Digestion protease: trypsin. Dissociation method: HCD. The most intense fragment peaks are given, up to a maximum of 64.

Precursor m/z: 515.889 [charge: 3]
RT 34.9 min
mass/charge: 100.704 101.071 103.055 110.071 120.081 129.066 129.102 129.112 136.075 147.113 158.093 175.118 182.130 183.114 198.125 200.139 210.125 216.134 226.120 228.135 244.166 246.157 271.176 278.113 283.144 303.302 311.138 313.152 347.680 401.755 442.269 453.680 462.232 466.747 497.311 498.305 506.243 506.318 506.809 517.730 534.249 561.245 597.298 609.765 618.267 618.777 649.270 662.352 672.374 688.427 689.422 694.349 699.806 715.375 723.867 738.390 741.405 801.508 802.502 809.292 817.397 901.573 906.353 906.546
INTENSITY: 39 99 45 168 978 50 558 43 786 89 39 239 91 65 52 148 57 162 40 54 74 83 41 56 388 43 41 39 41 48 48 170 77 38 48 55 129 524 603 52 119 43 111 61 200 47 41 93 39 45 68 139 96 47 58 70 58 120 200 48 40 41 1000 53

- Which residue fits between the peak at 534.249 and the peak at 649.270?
  Here the gap is 115.021, a match for aspartate (D) with its residue mass of 115.027.

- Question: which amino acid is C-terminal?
  R (arginine).

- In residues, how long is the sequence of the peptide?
  Residues: 12.

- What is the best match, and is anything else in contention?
  FYNSKPC(+57.02)DAC(+57.02)QR (confidence 99%)

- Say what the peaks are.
    101.07 imm Q
  120.08 imm F
  129.11 imm R
  136.08 imm Y
  158.09 y1-NH3
  175.12 y1
  198.13 int(SK-H2O)
  216.13 int(SK)
  278.11 int(YN)
  283.14 a2
  311.14 b2
  453.68 y7²⁺
  517.73 y8²⁺
  534.25 y4
  561.25 y9²⁺
  618.27 y10²⁺
  649.27 y5
  699.81 y11²⁺
  809.29 y6
  906.35 y7